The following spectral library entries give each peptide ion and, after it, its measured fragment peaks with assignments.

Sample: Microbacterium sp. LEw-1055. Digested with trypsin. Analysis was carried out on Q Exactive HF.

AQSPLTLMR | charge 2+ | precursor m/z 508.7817
72.08, 44
84.04, 17 = Imm-Q-NH3
84.08, 22
86.10, 100 = Imm-L/I
89.07, 72
120.08, 67
129.10, 26
136.08, 18
157.13, 13
175.08, 14
175.12, 45 = y1
183.08, 51 = b2-NH3
186.12, 17
200.10, 69 = b2
204.14, 17
235.11, 44
263.10, 16
520.29, 18 = y4
730.43, 45 = y6
817.46, 47 = y7
How sure: 99%

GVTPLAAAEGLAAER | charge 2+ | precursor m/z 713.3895
110.07, 56
117.20, 12
120.08, 15
129.10, 58 = a2
141.24, 12
157.10, 52 = b2
175.12, 68 = y1
183.15, 96 = PL-CO internal
211.14, 67 = PL internal
282.18, 21 = PLA internal
285.13, 50
312.19, 20 = TPL internal
616.34, 55 = y6
740.69, 14
745.38, 17 = y7
816.43, 38 = y8
887.45, 55 = y9
958.50, 100 = y10
1142.63, 42
1168.64, 22 = y12
1169.64, 23 = y12 iso1
How sure: 99%

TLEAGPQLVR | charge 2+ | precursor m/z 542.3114
84.05, 3 = Imm-E-H2O
86.10, 16 = Imm-L/I
101.07, 15 = Imm-Q
143.12, 6
155.08, 2 = GP internal
169.13, 4
171.11, 2
175.12, 10 = y1
187.12, 3
187.14, 100 = a2
197.13, 2 = b2-H2O
213.36, 4
213.38, 3
215.14, 25 = b2
222.26, 2
302.69, 2
344.19, 2 = b3
354.18, 2 = AGPQ internal
515.33, 2 = y4
612.39, 6 = y5
669.40, 12 = y6
740.44, 13 = y7
869.48, 16 = y8
How sure: 99%